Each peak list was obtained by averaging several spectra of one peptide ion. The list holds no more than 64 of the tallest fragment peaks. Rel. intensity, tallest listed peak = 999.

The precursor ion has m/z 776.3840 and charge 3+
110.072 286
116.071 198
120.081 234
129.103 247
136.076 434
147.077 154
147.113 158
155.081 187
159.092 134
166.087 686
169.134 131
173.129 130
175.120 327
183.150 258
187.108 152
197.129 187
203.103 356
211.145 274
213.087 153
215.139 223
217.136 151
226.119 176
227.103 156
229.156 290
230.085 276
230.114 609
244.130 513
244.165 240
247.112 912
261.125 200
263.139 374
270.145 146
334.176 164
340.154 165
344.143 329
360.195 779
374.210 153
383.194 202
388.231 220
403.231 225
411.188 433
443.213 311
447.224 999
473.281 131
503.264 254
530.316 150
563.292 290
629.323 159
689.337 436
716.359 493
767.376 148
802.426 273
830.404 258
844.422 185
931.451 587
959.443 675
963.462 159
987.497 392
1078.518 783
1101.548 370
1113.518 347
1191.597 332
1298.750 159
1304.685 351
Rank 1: SRDISLGDDPGINGQLWDVNR (99%)
Mods: none; Calculated mass: 2326.1302 Da; Explained intensity: 21%; Bonds covered: 10 of 20; Source protein: Cell division protein FtsP (ftsP, P26648); Species: Escherichia coli; Stretches of unproven order: S1-D8, P10-G11, G14-Q15, V19-N20
Fragment matches:
959.443,b9
931.451,a9
689.337,y5
987.497,y8
1101.548,y9
1113.518,b11
175.120,y1
802.426,y6
503.264,y4
388.231,y3
844.422,b8
159.092,immonium W

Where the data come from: Source organism: Escherichia coli. The technique used to fragment the peptides was HCD.